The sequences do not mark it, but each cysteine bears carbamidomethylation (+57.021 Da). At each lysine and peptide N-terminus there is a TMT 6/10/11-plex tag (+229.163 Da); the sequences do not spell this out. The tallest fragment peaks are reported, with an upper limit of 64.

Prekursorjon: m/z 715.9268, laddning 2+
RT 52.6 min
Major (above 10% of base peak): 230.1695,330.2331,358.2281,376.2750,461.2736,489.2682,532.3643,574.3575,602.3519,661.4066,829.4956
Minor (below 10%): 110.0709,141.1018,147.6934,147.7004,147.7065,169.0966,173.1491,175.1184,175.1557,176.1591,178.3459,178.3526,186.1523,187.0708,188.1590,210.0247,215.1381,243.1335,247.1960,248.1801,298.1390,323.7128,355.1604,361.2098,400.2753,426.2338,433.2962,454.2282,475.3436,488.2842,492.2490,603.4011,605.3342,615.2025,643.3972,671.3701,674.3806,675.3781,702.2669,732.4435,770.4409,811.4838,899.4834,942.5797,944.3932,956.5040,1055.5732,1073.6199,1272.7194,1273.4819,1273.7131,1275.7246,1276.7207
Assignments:
mz,ion
376.2750,y1+ +K
475.3436,y2+ +V
532.3643,y3+ +G
661.4066,y4+ +E
732.4435,y5+ +A
829.4956,y6+ +P
942.5797,y7+ +L
1073.6199,y8+ +M
358.2281,b1+ +Q
489.2682,b2+ +M
602.3519,b3+ +L
770.4409,b5+ +PA
899.4834,b6+ +E
956.5040,b7+ +G
1055.5732,b8+ +V
643.3972,y4-H2O+
811.4838,y6-H2O+
330.2331,a1+
461.2736,a2+
574.3575,a3+
141.1018,int PA-CO
169.0966,int PA
187.0708,int EG
298.1390,int PAE
355.1604,int PAEG
454.2282,int PAEGV
230.1695,whole tag
Peptide call: QMLPAEGVK, very strong
Mods: only the fixed ones
Chemical formula: C58[13C]8H113N13[15N]2O17S
Calculated monoisotopic mass: 1429.8369 Da
Intensity explained: 78%
Backbone bonds with an ion: 8 of 8
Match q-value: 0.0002
Protein: NBAS subunit of NRZ tethering complex (NBAS, A2RRP1)
Position in protein: 2232-2240
Observed mass: 1429.839 Da
Residues the ladder does not order: none

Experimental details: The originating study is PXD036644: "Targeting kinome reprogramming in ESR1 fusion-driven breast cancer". Species listed for the study: Homo sapiens and Mus musculus. The study profiles proteome, phosphoproteome and enriched kinome of estrogen receptor-positive breast cancer patient-derived xenograft tumors, including ESR1 fusion-driven models, to find kinase reprogramming that could be targeted. Tumors were compared in multiplexed TMT experiments with deep fractionation and by targeted kinobead assays. Recorded for this sample: material: patient-derived xenograft tumor; clinical group: ER-positive breast cancer; fraction: 04. The sample was digested using trypsin. Spectra were recorded on LTQ Orbitrap using HCD fragmentation.